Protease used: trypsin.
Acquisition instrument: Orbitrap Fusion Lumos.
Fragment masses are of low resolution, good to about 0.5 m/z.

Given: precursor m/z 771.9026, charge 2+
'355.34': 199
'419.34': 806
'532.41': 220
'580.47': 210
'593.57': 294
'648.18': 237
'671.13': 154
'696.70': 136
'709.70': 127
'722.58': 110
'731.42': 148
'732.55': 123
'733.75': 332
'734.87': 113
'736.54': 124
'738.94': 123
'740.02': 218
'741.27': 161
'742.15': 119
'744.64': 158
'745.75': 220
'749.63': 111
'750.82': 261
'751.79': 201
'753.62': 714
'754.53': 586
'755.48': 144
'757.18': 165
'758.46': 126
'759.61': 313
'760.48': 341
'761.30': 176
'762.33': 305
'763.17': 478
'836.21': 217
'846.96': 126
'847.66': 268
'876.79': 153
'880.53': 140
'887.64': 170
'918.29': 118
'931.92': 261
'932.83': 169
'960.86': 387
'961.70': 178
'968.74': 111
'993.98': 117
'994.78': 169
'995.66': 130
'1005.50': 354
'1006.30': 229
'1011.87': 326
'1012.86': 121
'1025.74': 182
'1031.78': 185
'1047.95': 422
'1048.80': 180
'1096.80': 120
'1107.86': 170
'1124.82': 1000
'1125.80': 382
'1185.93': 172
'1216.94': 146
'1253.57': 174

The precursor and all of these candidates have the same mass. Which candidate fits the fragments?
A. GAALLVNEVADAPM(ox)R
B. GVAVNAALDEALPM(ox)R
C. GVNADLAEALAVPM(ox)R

Which one? B, GVAVNAALDEALPM(ox)R. Number of matched b and y ions: 2 for A, 10 for B and 3 for C.

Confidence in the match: 95%
Fragment ions: 419.34: y3, 532.41: y4, 696.70: b8, 763.17: prec-H2O++, 847.66: y7, 960.86: y8, 961.70: y8 isotope, 994.78: b11-NH3, 995.66: b11-NH3 isotope, 1011.87: b11, 1012.86: b11 isotope, 1031.78: y9, 1107.86: b12-NH3, 1124.82: b12, 1125.80: b12 isotope, 1216.94: y11